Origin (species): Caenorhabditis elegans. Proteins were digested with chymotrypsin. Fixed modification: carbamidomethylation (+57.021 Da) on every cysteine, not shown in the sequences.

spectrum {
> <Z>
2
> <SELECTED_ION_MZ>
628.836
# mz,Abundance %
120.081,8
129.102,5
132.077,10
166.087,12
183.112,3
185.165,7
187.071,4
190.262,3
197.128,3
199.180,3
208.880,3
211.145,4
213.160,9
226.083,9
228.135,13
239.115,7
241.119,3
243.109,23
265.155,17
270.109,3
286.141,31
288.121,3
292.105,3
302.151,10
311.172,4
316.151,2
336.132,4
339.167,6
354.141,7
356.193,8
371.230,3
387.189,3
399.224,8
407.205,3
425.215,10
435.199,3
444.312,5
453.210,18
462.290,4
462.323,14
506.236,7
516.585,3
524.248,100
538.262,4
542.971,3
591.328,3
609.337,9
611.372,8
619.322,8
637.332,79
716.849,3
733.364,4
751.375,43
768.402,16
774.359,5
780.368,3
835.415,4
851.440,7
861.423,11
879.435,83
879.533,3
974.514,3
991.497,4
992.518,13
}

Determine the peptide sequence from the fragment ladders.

Precursor record: m/z 628.836 | charge 2+ | neutral mass 1255.657 Da.

Stepping through the b ions from the N-terminus, beginning from a proton (1.007):
b2 239.115: +238.108 = a gap that fits H + T (order open)
b3 354.141: +115.026 = D
b4 453.210: +99.069 = V
b5 524.248: +71.038 = A
b6 637.332: +113.084 = L/I
b7 751.375: +114.043 = N
b8 879.435: +128.060 = Q
b9 992.518: +113.083 = L/I
The whole peptide (MH+ - H2O) lies 246.14 above the last b ion, matching a gap that fits F + V (order open)

Reading, N- to C-terminus: [gap 238.108]DVALNQL[gap 246.14] (unresolved stretches are given as masses). L = Leu or Ile.

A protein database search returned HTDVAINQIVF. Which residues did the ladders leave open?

238.108: HT, 238.107 by calculation
246.14: VF, 246.137 by calculation
Total: 1255.656 Da calculated, 1255.657 Da from the precursor.

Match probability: 99%
Matched peaks: 120.08 -> immonium F; 166.09 -> y1; 185.17 -> int(IV-CO); 213.16 -> int(IV); 228.14 -> int(IN); 239.12 -> b2; 243.11 -> int(NQ); 265.16 -> y2; 286.14 -> int(DVA); 316.15 -> int(TDV); 336.13 -> b3-H2O; 354.14 -> b3; 356.19 -> int(INQ); 387.19 -> int(TDVA); 399.22 -> int(DVAI); 425.22 -> a4; 435.20 -> b4-H2O; 453.21 -> b4; 506.24 -> b5-H2O; 524.25 -> b5; 609.34 -> a6; 619.32 -> b6-H2O; 637.33 -> b6; 733.36 -> b7-H2O; 751.38 -> b7; 851.44 -> a8; 861.42 -> b8-H2O; 879.44 -> b8; 974.51 -> b9-H2O; 992.52 -> b9